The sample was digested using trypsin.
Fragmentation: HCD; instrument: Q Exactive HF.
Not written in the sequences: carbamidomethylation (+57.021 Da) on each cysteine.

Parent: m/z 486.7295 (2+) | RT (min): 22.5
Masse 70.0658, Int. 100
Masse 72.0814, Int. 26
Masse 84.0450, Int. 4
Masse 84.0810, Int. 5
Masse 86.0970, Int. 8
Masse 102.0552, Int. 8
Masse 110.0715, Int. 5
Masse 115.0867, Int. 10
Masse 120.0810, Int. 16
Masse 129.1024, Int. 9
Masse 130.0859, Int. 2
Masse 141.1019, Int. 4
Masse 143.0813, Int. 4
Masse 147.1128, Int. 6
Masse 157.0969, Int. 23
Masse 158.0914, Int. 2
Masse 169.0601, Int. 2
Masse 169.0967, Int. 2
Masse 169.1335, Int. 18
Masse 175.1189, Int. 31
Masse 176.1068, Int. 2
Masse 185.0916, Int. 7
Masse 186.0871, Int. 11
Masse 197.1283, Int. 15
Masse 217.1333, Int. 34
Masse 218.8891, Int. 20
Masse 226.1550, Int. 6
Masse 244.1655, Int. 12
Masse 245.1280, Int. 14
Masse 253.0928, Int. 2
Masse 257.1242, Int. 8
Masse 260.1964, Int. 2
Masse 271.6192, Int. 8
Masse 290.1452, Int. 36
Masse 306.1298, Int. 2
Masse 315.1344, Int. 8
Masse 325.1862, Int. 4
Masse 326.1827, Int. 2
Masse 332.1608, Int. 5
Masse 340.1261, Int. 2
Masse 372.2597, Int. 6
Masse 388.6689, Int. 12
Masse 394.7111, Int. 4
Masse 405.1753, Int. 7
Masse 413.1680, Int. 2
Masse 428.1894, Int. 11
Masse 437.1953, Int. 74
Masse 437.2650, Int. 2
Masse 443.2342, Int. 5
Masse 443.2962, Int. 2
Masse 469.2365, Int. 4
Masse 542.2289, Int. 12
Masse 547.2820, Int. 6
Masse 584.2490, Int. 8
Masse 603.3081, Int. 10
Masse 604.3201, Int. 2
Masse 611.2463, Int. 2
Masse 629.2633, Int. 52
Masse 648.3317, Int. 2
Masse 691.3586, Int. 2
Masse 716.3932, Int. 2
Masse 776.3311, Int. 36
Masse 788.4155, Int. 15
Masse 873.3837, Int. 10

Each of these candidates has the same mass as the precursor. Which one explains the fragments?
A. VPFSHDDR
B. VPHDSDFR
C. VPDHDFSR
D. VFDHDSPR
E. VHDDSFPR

A; VPFSHDDR. Count of matched b and y ions: 12 for A, 6 for B, 6 for C, 3 for D and 3 for E.

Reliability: 99%
Fragment matches:
70.07 → Imm-P
72.08 → Imm-V
110.07 → Imm-H
120.08 → Imm-F
158.09 → y1-NH3
169.13 → a2
175.12 → y1
197.13 → b2
217.13 → internal-PF-CO
245.13 → internal-PF
253.09 → internal-HD
271.62 → y4^2
290.15 → y2
306.13 → y5-H2O^2
315.13 → y5^2
326.18 → b3-H2O
332.16 → internal-PFS
340.13 → internal-SHD
388.67 → y6^2
405.18 → y3
428.19 → y7-H2O^2
437.20 → y7^2
542.23 → y4
584.25 → internal-PFSHD
611.25 → y5-H2O
629.26 → y5
776.33 → y6
873.38 → y7